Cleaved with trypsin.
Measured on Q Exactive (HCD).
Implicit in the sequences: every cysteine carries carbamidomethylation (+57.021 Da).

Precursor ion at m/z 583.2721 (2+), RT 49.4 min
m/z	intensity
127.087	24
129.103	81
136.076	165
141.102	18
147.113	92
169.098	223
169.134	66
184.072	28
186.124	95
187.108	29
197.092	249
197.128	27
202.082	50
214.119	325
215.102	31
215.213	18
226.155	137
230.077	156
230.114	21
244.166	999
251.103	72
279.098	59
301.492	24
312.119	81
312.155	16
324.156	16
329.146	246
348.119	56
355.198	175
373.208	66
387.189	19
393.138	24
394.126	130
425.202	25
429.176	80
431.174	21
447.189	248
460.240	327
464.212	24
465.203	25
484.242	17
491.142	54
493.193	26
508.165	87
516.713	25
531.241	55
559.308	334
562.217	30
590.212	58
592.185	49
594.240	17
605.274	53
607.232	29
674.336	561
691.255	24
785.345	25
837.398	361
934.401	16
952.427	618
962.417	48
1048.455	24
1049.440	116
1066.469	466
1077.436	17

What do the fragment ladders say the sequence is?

Neutral precursor mass: 1164.530 Da, from m/z 583.2721 at charge 2+.

y series, C-terminal end first, starting from the mass of water plus a proton (19.018):
y1 147.113: +128.095 = K
y2 244.166: +97.053 = P
y3 373.208: +129.042 = E
y4 460.240: +87.032 = S
y5 559.308: +99.068 = V
y6 674.336: +115.028 = D
y7 837.398: +163.062 = Y
y8 952.427: +115.029 = D
y9 1066.469: +114.042 = N
Beyond the last y ion, up to the whole peptide (MH+): 99.07 = V

b series, N-terminal end first, starting from the mass of a proton (1.007):
b2 214.119: +213.112 = perhaps G + R, or N + V (order unknown)
b3 329.146: +115.027 = D
b5 607.232: +278.086 = perhaps D + Y, or M + M(+15.99) (order unknown)

matched_peptide = VNDYDVSEPK; calculated_mass = 1164.530 Da.

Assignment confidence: confident, 99%
Matched peaks: 129.103: y1-H2O, 136.076: imm. Y, 147.113: y1, 169.098: internal-VS-H2O, 186.124: a2, 187.108: internal-VS, 197.092: b2-NH3, 202.082: internal-ND-CO, 214.119: b2, 215.102: internal-DV, 226.155: y2-H2O, 230.077: internal-ND, 244.166: y2, 251.103: internal-DY-CO, 279.098: internal-DY, 312.119: b3-NH3, 329.146: b3, 355.198: y3-H2O, 373.208: y3, 393.138: internal-NDY, 394.126: internal-DYD, 460.240: y4, 493.193: internal-DYDV, 508.165: internal-NDYD, 559.308: y5, 590.212: b5-NH3, 607.232: b5, 674.336: y6, 837.398: y7, 952.427: y8, 1048.455: y9-H2O, 1049.440: y9-NH3, 1066.469: y9